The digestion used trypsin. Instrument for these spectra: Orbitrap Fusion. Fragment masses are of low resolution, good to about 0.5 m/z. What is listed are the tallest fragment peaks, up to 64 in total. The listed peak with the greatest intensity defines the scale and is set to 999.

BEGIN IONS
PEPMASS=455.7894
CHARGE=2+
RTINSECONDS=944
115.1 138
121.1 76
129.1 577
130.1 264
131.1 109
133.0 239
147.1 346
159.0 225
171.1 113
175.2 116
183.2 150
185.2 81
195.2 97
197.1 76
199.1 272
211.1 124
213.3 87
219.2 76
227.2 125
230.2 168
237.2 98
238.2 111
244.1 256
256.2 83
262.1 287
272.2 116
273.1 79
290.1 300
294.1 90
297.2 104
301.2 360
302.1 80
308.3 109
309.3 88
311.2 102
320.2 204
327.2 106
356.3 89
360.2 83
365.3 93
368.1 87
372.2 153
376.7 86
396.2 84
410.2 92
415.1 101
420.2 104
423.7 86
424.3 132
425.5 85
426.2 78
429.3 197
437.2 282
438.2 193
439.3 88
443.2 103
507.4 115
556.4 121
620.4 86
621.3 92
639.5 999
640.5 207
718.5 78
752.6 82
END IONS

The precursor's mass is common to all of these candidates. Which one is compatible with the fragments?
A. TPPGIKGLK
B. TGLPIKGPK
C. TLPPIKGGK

B, namely TGLPIKGPK. Count the b and y ions that match: 5 for A, 10 for B and 2 for C.

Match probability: 0.99
Peak labels: y1-H2O = 129.1, y1 = 147.1, b2 = 159.0, y2-NH3 = 227.2, y2 or a3 = 244.1, b3 = 272.2, y3 = 301.2, y6(2+) = 320.2, y7(2+) = 376.7, y4 = 429.3, y6 = 639.5, y6 isotope = 640.5, y7 = 752.6